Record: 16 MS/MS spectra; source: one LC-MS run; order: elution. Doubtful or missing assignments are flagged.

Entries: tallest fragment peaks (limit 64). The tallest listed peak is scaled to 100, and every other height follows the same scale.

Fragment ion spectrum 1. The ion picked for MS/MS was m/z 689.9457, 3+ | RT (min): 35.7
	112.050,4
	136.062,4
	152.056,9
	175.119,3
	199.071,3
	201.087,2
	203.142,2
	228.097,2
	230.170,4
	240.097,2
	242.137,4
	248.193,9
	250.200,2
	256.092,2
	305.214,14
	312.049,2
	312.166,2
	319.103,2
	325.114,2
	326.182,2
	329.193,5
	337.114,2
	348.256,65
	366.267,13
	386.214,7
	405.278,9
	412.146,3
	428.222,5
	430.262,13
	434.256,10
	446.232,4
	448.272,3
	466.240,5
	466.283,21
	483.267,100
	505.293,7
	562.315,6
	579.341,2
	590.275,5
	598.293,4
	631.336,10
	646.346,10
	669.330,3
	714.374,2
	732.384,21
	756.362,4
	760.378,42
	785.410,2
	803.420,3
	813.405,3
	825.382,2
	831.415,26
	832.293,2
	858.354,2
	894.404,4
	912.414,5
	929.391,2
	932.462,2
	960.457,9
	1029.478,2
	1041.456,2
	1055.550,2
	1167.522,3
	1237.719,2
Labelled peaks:
y1	175.119
internal-EA	201.087
y5^2+	242.137
cleaved tag	305.214
y3-NH3	312.166
y3	329.193
y4	386.214
b1	434.256
y5-NH3	466.240
y5	483.267
b2	505.293
b3	562.315
y6	598.293
b4-H3PO4	631.336
y7	669.330
y8	756.362
b5-H3PO4	760.378
y9-H3PO4	825.382
b6-H3PO4	831.415
b5	858.354
y10-H3PO4	912.414
b6	929.391
b7-H3PO4	960.457
y11-H3PO4	1041.456
Possible sequences:
1. [TMTpro]-EAGS[Phospho]EAESS[Phospho]SADPGPGR (moderate)
2. [TMTpro]-EAGS[Phospho]EAES[Phospho]SSADPGPGR (very low)
Localization is not certain.

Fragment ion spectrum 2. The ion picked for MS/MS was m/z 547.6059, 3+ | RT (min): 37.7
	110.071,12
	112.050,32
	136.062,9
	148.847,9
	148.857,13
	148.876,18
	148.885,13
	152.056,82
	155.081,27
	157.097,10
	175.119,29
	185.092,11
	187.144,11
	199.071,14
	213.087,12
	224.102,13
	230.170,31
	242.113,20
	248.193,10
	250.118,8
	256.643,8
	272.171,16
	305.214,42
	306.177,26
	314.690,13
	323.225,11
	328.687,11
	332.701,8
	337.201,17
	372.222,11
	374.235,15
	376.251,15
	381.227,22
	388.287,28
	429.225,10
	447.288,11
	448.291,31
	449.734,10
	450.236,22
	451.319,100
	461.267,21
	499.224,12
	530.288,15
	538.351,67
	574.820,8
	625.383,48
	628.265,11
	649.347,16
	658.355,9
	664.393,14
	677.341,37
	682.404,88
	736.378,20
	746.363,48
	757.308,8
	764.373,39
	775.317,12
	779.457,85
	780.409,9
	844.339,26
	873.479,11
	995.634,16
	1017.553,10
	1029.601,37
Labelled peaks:
internal-SPG-H2O	224.102
internal-SPG	242.113
cleaved tag	305.214
y4-H2O^2+	332.701
y5-H2O^2+	381.227
y1	451.319
b2-H3PO4	461.267
y2	538.351
y3	625.383
b3-H2O	628.265
y4-H2O	664.393
b4-H3PO4	677.341
y4	682.404
b4-H2O	757.308
b5-H3PO4	764.373
b4	775.317
y5	779.457
b5-H2O	844.339
Possible sequences:
1. [TMTpro]-S[Phospho]SSESPGSSK[TMTpro] (high)
2. [TMTpro]-SS[Phospho]SESPGSSK[TMTpro] (very low)
Localization is not certain.
Molecular formula: C52[13C]14H112N13[15N]4O28P | Mass error: +0.4 ppm

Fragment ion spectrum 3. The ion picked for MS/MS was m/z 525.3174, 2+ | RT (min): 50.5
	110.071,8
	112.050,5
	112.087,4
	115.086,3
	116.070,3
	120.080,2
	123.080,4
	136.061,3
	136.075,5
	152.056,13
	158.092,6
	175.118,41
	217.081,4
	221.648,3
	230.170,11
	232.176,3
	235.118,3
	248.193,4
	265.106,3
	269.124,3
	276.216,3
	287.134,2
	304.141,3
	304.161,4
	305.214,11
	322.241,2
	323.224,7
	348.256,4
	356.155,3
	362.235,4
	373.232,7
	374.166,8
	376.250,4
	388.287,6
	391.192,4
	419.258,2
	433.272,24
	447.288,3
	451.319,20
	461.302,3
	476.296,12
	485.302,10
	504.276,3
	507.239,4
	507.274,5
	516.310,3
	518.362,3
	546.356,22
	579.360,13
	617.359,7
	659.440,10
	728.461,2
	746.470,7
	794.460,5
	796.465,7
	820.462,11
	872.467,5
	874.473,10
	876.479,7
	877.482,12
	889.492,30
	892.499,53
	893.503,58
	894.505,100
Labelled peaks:
R-NH3 immonium	112.087
y1-NH3	158.092
y1	175.118
y2-NH3	287.134
y2	304.161
cleaved tag	305.214
a1	348.256
y3-NH3	374.166
b1	376.250
y3	391.192
b2	447.288
y4	504.276
precursor-H2O^2+	516.310
a3	518.362
b3	546.356
b4	659.440
b5-H2O	728.461
b5	746.470
Possible sequences:
1. [TMTpro]-AAVLSER (very high)
Molecular formula: C39[13C]7H81N11[15N]2O14 | Mass error: +0.1 ppm

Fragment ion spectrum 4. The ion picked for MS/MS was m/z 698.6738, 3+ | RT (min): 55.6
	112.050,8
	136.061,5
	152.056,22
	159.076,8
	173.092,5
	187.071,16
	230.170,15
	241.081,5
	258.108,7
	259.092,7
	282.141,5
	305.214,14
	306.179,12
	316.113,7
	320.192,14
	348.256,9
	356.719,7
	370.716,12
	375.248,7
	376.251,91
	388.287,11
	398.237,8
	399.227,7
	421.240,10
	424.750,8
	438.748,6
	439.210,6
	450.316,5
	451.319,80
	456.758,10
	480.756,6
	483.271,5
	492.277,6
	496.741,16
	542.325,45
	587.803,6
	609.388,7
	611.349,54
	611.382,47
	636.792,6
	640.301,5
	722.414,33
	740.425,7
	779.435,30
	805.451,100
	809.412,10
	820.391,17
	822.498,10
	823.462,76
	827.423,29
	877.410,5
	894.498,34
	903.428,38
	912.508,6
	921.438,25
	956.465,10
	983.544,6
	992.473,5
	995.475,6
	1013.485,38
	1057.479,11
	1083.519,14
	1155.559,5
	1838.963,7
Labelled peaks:
internal-GE-CO	159.076
internal-TA	173.092
internal-GE	187.071
internal-EE-H2O	241.081
internal-AGE	258.108
internal-EE	259.092
cleaved tag	305.214
y2^2+	306.179
internal-GEE	316.113
a1	348.256
b1	376.251
y1	451.319
b3-H3PO4	542.325
y2	611.349
b3	640.301
b5-H3PO4	740.425
y4-H2O	809.412
b5-H2O	820.391
y4	827.423
b7-H3PO4	912.508
b6-H2O	921.438
y5	956.465
b8-H3PO4	983.544
b7-H2O	992.473
y6-H2O	995.475
y6	1013.485
y8	1155.559
Possible sequences:
1. [TMTpro]-APS[Phospho]PTTAAGEESC[Carbamidomethyl]K[TMTpro] (very high)
Molecular formula: C72[13C]14H143N18[15N]4O33PS | Mass error: -0.1 ppm

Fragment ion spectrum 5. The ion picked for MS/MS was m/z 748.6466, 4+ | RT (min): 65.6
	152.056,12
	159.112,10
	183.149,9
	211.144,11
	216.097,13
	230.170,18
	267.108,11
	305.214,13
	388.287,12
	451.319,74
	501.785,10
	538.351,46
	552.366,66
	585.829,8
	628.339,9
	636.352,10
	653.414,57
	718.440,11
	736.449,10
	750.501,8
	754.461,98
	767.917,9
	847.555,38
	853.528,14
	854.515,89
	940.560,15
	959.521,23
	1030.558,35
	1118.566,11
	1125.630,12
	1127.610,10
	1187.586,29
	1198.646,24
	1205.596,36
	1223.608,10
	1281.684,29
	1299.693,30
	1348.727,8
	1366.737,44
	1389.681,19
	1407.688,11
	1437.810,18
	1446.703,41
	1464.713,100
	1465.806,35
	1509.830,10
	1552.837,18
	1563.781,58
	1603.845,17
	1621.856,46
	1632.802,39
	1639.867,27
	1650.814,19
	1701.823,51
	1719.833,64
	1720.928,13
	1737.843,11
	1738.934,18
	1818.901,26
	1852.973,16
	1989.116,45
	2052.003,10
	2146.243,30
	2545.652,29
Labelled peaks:
internal-NT	216.097
cleaved tag	305.214
y1	451.319
y2	552.366
y3	653.414
y4-H2O	736.449
y4	754.461
y5	853.528
b6-H3PO4	854.515
y6	940.560
b8-H2O	1118.566
b9-H3PO4	1125.630
b9-H2O	1205.596
b9	1223.608
b12-H3PO4	1366.737
b11-H2O	1389.681
b11	1407.688
b12-H2O	1446.703
b12	1464.713
b13-H3PO4	1465.806
y12-H2O	1509.830
b14-H3PO4	1552.837
b13	1563.781
b14-H2O	1632.802
b15-H3PO4	1639.867
b14	1650.814
b15-H2O	1719.833
b15	1737.843
b16-H3PO4	1738.934
b16-H2O	1818.901
b17-H3PO4	1852.973
b18	2052.003
Possible sequences:
1. [TMTpro]-GRAPVS[Phospho]PSSPSGVSSVNTSVTTTK[TMTpro] (high)
Molecular formula: C111[13C]14H214N31[15N]4O46P | Mass error: +0.1 ppm

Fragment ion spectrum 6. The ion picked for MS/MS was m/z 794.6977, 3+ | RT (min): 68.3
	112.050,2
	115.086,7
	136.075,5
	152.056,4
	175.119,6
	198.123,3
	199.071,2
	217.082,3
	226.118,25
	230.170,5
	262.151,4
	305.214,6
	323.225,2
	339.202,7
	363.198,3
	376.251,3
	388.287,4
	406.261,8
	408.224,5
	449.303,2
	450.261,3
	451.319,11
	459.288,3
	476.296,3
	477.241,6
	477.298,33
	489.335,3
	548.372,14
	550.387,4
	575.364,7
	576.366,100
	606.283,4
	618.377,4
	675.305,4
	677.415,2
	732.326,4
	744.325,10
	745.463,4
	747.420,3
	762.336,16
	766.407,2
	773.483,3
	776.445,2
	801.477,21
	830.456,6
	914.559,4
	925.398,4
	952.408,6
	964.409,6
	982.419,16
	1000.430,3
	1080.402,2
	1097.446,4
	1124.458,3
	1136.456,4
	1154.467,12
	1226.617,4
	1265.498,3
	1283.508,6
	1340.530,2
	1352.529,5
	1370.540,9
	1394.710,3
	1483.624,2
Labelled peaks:
Y immonium	136.075
y1	175.119
internal-PQ-CO	198.123
internal-SE-H2O	199.071
internal-SE	217.082
internal-PQ	226.118
y2	262.151
cleaved tag	305.214
internal-PQL	339.202
y3	363.198
b1	406.261
a2	449.303
b2-H2O	459.288
y4	477.241
b2	477.298
a3	548.372
b3	576.366
y5	606.283
y6-H3PO4	675.305
y7-H3PO4	762.336
a5	773.483
b5	801.477
b6	914.559
y8-H3PO4	925.398
y9-H3PO4	982.419
y9	1080.402
y10-H3PO4	1097.446
y11-H3PO4	1154.467
y12-H3PO4	1283.508
y13-H3PO4	1370.540
y14-H3PO4	1483.624
Possible sequences:
1. [TMTpro]-TAVPQLSEGDGYSS[Phospho]ENTSR (high)
2. [TMTpro]-TAVPQLSEGDGYS[Phospho]SENTSR (very low)
Localization is not certain.
Molecular formula: C89[13C]7H154N25[15N]2O41P | Mass error: +0.2 ppm

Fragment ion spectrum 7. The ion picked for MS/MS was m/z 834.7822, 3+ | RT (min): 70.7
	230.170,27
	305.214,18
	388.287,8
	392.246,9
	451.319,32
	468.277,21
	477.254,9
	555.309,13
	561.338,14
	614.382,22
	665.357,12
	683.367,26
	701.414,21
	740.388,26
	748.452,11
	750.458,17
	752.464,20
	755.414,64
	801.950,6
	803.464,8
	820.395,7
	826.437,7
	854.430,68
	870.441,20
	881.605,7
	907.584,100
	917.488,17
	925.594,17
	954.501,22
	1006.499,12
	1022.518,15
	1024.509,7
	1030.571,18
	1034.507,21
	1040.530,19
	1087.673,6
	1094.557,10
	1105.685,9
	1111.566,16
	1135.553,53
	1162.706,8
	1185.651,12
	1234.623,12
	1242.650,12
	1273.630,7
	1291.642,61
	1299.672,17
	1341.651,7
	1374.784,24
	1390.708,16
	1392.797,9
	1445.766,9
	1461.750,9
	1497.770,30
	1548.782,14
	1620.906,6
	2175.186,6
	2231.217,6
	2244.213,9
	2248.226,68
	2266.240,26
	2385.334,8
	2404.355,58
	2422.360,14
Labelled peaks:
cleaved tag	305.214
b1	392.246
y1	451.319
y2	614.382
y3	701.414
y11-H2O^2+	740.388
b10-H3PO4^2+	801.950
b3-H3PO4	907.584
y5	917.488
y6	1030.571
b5-H3PO4	1105.685
b6-H3PO4	1162.706
b5-H2O	1185.651
y8	1242.650
y9	1299.672
b8-H3PO4	1374.784
y11	1497.770
Possible sequences:
1. [TMTpro]-SK[TMTpro]T[Phospho]PTGPDLDTSYK[TMTpro] (moderate)
2. [TMTpro]-SK[TMTpro]TPT[Phospho]GPDLDTSYK[TMTpro] (very low)
Localization is not certain.

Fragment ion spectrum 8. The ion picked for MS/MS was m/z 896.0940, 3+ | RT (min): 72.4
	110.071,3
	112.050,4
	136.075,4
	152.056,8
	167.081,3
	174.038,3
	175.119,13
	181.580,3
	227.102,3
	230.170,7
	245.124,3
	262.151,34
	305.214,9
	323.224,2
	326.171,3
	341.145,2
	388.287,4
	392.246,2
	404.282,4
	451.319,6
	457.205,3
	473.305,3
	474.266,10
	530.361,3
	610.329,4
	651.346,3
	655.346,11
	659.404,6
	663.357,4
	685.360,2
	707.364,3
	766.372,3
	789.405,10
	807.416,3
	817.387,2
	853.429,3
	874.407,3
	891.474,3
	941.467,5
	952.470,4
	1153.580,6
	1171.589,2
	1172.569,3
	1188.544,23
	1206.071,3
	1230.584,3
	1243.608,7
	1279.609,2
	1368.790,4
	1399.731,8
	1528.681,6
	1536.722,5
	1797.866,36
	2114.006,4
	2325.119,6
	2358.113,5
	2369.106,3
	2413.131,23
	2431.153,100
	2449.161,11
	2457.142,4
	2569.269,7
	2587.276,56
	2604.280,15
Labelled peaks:
y1	175.119
cleaved tag	305.214
b1	392.246
y4	474.266
y12-H3PO4^2+	655.346
y7-H3PO4	685.360
b3	707.364
y18-H3PO4^2+	941.467
b14^2+	952.470
y11-H3PO4	1153.580
b9	1279.609
Possible sequences:
1. [TMTpro]-SWESSSPVDRPELEAAS[Phospho]PTTR (high)
Molecular formula: C105[13C]7H178N29[15N]2O43P | Mass error: -0.2 ppm

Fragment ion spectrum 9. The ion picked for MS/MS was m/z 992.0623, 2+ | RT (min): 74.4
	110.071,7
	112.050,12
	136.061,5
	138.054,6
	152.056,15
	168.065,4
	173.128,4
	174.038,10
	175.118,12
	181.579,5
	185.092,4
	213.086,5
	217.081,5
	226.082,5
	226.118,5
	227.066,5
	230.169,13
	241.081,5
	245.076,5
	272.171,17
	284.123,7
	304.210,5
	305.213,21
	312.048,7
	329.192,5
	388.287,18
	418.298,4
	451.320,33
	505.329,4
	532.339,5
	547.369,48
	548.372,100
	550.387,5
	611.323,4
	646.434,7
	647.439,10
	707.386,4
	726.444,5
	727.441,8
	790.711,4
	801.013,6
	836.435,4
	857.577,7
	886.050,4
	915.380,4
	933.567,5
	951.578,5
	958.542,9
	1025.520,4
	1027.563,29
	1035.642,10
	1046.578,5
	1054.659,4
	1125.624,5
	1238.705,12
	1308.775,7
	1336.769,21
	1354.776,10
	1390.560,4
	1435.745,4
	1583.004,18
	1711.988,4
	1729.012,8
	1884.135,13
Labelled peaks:
b3-H2O	284.123
cleaved tag	305.213
y1	451.320
y2	548.372
y3	647.439
y5	857.577
b8-H3PO4	1125.624
b9-H3PO4	1238.705
b10	1435.745
Possible sequences:
1. [Acetyl]-ATSPQK[TMTpro]S[Phospho]PLVPK[TMTpro] (low)
2. [Acetyl]-ATS[Phospho]PQK[TMTpro]SPLVPK[TMTpro] (low)
3. [Acetyl]-AT[Phospho]SPQK[TMTpro]SPLVPK[TMTpro] (very low)
Localization is not certain.

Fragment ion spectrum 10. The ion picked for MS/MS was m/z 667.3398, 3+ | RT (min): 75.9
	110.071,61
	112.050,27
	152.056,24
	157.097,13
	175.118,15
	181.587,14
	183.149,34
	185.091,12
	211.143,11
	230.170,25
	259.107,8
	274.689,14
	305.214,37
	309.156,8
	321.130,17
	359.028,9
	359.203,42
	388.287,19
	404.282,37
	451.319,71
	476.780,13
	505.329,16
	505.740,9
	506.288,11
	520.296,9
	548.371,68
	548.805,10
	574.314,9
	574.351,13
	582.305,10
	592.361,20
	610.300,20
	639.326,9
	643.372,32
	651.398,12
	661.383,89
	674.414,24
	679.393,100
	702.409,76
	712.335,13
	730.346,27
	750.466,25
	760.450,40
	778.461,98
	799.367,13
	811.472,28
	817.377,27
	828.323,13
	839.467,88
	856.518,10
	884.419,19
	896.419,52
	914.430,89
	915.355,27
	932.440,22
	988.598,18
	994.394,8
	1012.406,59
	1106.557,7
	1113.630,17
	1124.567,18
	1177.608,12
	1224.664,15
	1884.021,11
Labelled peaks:
internal-PS-CO	157.097
y1	175.118
internal-PL-CO	183.149
internal-PS	185.091
internal-PL	211.143
cleaved tag	305.214
y3	359.203
b1	404.282
b2	505.329
b3-H2O	574.351
b3	592.361
a4	651.398
b4-H2O	661.383
b4	679.393
y8-H3PO4	730.346
a5	750.466
b5-H2O	760.450
b5	778.461
y9-H3PO4	817.377
y8	828.323
y10-H3PO4	914.430
y9	915.355
b7	988.598
y10-H2O	994.394
y10	1012.406
y12-H3PO4	1124.567
Possible sequences:
1. [TMTpro]-VTSSVPLPSGGTSS[Phospho]PSR (moderate)
2. [TMTpro]-VTSSVPLPSGGTS[Phospho]SPSR (very low)
3. [TMTpro]-VTSSVPLPSGGT[Phospho]SSPSR (very low)
Localization is not certain.

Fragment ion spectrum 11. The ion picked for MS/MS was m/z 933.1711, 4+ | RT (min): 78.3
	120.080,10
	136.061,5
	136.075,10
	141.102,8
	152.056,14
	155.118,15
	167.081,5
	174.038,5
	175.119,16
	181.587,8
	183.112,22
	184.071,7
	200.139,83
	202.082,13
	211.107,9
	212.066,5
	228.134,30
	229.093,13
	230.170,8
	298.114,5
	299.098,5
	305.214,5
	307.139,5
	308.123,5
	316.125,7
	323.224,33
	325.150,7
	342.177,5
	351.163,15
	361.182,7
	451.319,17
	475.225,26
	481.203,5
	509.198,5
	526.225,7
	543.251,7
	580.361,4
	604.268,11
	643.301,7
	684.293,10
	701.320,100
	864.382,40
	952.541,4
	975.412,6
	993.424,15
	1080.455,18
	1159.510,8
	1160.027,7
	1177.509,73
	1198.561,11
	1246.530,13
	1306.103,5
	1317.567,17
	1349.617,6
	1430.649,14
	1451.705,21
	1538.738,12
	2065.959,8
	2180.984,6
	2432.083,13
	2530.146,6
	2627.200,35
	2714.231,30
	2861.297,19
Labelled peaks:
F immonium	120.080
Y immonium	136.075
y1	175.119
internal-NS-H2O	184.071
internal-LN-CO	200.139
internal-NS	202.082
internal-LN	228.134
internal-NN	229.093
internal-NNS-H2O	298.114
cleaved tag	305.214
internal-NNS	316.125
internal-LNN	342.177
y6^2+	351.163
y3	361.182
y4	475.225
y5	604.268
y6-NH3	684.293
y6	701.320
y7	864.382
y8-H2O	975.412
y8	993.424
y9	1080.455
y10	1177.509
y11-H3PO4	1246.530
y12-H3PO4	1317.567
y13-H3PO4	1430.649
Possible sequences:
1. [TMTpro]-NLNNSNLFSPVNHDSEDLAS[Phospho]PSEYPENGER (high)
Molecular formula: C148[13C]7H235N42[15N]2O61P | Mass error: +0.0 ppm

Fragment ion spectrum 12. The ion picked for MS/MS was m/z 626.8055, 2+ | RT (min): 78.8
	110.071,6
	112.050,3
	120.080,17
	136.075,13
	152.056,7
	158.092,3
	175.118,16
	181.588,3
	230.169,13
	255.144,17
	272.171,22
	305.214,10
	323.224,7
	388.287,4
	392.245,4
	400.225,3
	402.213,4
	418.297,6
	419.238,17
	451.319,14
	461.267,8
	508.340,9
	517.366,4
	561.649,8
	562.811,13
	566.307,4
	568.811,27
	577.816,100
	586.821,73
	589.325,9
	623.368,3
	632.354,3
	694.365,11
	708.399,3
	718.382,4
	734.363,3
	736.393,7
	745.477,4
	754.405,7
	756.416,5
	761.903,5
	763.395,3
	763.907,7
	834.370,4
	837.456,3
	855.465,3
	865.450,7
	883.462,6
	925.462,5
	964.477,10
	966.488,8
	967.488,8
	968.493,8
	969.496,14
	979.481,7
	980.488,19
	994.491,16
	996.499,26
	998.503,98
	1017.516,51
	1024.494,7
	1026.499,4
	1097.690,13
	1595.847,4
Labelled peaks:
F immonium	120.080
y1-NH3	158.092
y1	175.118
y2-NH3	255.144
y2	272.171
cleaved tag	305.214
b1	392.245
y3-NH3	402.213
y3	419.238
b2-H3PO4	461.267
y4	566.307
precursor-H3PO4^2+	577.816
b3-H3PO4	589.325
y5	694.365
b4-H3PO4	736.393
b4	834.370
b5-H3PO4	883.462
Possible sequences:
1. [TMTpro]-SS[Phospho]QFFPR (very high)
Molecular formula: C48[13C]7H83N12[15N]2O17P | Mass error: -0.7 ppm

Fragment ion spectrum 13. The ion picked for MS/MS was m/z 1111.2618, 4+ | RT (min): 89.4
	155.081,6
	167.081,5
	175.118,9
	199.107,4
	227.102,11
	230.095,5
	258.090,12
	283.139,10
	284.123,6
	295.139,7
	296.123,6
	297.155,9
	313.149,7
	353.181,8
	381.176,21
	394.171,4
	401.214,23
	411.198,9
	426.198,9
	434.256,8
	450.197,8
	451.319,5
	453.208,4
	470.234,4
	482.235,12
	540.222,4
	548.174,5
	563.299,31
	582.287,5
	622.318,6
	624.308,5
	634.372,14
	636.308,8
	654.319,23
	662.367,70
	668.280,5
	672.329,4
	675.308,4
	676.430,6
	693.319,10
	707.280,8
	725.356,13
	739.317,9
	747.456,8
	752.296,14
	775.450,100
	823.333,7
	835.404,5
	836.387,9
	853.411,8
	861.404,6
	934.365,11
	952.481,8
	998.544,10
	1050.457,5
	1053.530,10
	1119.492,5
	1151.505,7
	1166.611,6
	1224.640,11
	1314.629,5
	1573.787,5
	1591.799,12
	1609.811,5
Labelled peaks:
internal-PG	155.081
y1	175.118
internal-PE-CO	199.107
internal-PE	227.102
internal-PC[Carbamidomethyl]-CO	230.095
internal-PC[Carbamidomethyl]	258.090
internal-PGQ	283.139
internal-GPE	284.123
internal-PSQ-H2O	295.139
internal-QAP	297.155
internal-PSQ	313.149
internal-PGPE	381.176
y3	401.214
internal-PGQQ	411.198
internal-PAQE	426.198
b1	434.256
y4-H3PO4	470.234
internal-PGQQA	482.235
internal-PC[Carbamidomethyl]PGQ	540.222
internal-PGS[Phospho]PE	548.174
b2	563.299
a3	634.372
y6-H3PO4	654.319
b3	662.367
internal-PC[Carbamidomethyl]PGQQ	668.280
y7-H3PO4	725.356
a4	747.456
y6	752.296
b4	775.450
y7	823.333
y15-H2O^2+	836.387
y8-H3PO4	853.411
y8-NH3	934.365
y9-H3PO4	952.481
b7-H3PO4	998.544
y9	1050.457
y10-H3PO4	1053.530
y10	1151.505
y11-H3PO4	1166.611
b9-H3PO4	1224.640
y15-H3PO4	1591.799
Possible sequences:
1. [TMTpro]-EEVIPGS[Phospho]PEPC[Carbamidomethyl]PGQQAPGPEPSQPAQELTVQAPSS[Phospho]PER (high)
Molecular formula: C177[13C]7H292N48[15N]2O71P2S | Mass error: +0.8 ppm

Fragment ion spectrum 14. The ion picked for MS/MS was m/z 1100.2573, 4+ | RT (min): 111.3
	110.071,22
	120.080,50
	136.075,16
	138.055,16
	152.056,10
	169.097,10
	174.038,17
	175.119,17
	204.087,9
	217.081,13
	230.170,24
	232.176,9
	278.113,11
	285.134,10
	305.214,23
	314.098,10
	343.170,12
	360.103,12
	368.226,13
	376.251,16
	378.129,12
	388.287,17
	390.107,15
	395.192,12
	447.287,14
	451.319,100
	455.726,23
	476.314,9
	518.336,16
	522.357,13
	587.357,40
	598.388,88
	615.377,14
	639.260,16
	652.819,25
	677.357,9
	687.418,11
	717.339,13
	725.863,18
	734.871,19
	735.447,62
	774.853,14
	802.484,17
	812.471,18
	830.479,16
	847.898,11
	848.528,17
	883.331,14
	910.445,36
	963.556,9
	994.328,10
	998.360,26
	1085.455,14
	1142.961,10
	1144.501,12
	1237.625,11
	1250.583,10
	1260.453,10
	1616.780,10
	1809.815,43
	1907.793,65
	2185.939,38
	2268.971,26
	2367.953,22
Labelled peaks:
H immonium	110.071
F immonium	120.080
Y immonium	136.075
internal-PA	169.097
internal-DT	217.081
internal-YN	278.113
internal-HF	285.134
cleaved tag	305.214
b3^2+	343.170
internal-DED	360.103
y3^2+	368.226
internal-DDF	378.129
internal-NC[Carbamidomethyl]D	390.107
internal-PPAE	395.192
y1	451.319
b5^2+	455.726
b2	518.336
b3-H3PO4	587.357
y2	598.388
internal-PPAEED	639.260
b9^2+	652.819
b10^2+	717.339
b11-H3PO4^2+	725.863
y3	735.447
b11^2+	774.853
b5-H3PO4	812.471
b13-H3PO4^2+	847.898
y4	848.528
b5	910.445
y5	963.556
b16^2+	1085.455
b17^2+	1142.961
b18-H3PO4^2+	1144.501
y7	1237.625
b20-H3PO4^2+	1250.583
y10	1616.780
b14-H3PO4	1809.815
b14	1907.793
b18-H2O	2367.953
Possible sequences:
1. [TMTpro]-GRS[Phospho]PQPPAEEDEDDFDDTLVAIDTYNC[Carbamidomethyl]DLHFK[TMTpro] (very high)
Molecular formula: C175[13C]14H284N43[15N]4O69PS | Mass error: +0.7 ppm

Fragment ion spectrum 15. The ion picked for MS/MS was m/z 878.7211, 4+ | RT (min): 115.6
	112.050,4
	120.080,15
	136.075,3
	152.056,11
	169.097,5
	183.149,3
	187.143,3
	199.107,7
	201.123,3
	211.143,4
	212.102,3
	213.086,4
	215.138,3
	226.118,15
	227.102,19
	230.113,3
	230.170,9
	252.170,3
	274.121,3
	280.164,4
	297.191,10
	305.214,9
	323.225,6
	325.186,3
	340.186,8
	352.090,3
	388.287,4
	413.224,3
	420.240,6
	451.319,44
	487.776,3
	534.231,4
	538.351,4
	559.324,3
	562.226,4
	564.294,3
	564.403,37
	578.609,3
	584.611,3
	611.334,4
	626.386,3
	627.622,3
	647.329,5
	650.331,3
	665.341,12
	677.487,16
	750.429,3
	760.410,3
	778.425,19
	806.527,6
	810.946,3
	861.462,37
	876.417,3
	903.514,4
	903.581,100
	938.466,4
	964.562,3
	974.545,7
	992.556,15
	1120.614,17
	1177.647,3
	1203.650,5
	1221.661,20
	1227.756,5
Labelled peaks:
internal-PA	169.097
internal-PI-CO	183.149
internal-TL-CO	187.143
internal-TP	199.107
internal-PI	211.143
internal-QT-H2O	212.102
internal-TL	215.138
internal-QP	226.118
internal-PE	227.102
internal-QT	230.113
internal-LC[Carbamidomethyl]	274.121
cleaved tag	305.214
internal-PAGV	325.186
internal-PEI	340.186
internal-PSS[Phospho]	352.090
b1	420.240
y1	451.319
internal-PSS[Phospho]PI	562.226
b3	564.294
y2	564.403
b4-H2O	647.329
b4	665.341
y3	677.487
a5	750.429
b5-H2O	760.410
b5	778.425
y4	806.527
b6-H2O	861.462
y5	903.581
a7	964.562
b7-H2O	974.545
b7	992.556
b8	1120.614
b9-H2O	1203.650
b9	1221.661
y9	1227.756
Possible sequences:
1. [TMTpro]-DGSTLTLQTPSS[Phospho]PILC[Carbamidomethyl]TQPAGVPEILK[TMTpro] (moderate)
2. [TMTpro]-DGSTLTLQTPS[Phospho]SPILC[Carbamidomethyl]TQPAGVPEILK[TMTpro] (very low)
3. [TMTpro]-DGSTLTLQTPSSPILC[Carbamidomethyl]T[Phospho]QPAGVPEILK[TMTpro] (very low)
Localization is not certain.

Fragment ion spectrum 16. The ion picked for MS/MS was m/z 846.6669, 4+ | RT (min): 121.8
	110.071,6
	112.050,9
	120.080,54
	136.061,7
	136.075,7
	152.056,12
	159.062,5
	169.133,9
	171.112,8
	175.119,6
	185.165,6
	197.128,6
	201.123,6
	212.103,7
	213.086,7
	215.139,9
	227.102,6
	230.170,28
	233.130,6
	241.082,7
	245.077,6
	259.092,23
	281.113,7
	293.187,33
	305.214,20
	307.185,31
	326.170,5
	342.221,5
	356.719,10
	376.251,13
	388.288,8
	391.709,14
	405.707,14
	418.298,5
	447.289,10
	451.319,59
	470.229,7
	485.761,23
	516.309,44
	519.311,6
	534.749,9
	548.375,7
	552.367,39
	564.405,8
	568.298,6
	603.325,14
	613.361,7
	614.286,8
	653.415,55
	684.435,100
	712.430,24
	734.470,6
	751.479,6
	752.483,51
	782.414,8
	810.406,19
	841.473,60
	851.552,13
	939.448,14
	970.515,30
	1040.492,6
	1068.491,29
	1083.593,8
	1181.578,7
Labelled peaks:
internal-PV-CO	169.133
internal-PV	197.128
internal-VT	201.123
internal-LT	215.139
internal-EE-H2O	241.082
internal-ED	245.077
internal-EE	259.092
cleaved tag	305.214
internal-PVE	326.170
b1	376.251
b2	447.289
y1	451.319
b3-H3PO4	516.309
y2	552.367
internal-PVEEL	568.298
b4-H3PO4	613.361
b3	614.286
y3	653.415
b5-H3PO4	712.430
y4-H2O	734.470
y4	752.483
a5	782.414
b5	810.406
b6-H3PO4	841.473
y5	851.552
b6	939.448
b7-H3PO4	970.515
a7	1040.492
b7	1068.491
b8-H3PO4	1083.593
b8	1181.578
Possible sequences:
1. [TMTpro]-AAS[Phospho]PVEELLTMEDEGNSDM[Oxidation]LVVTTK[TMTpro] (low)
2. [TMTpro]-AAS[Phospho]PVEELLTM[Oxidation]EDEGNSDMLVVTTK[TMTpro] (low)
Localization is not certain.

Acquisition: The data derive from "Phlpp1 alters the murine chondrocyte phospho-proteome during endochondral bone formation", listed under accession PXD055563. The analysed material came from Mus musculus. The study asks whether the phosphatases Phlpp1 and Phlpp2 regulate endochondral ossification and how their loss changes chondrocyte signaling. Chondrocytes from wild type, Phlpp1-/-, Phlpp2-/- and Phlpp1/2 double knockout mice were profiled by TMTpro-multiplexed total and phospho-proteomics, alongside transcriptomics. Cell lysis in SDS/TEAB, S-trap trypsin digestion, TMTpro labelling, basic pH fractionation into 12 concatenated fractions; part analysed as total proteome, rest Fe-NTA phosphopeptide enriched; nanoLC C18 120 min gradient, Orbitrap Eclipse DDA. Conditions of this sample: material: chondrocytes; extract: phosphopeptide enriched (Fe-NTA); fraction: 01. Digestion of the proteins employed trypsin.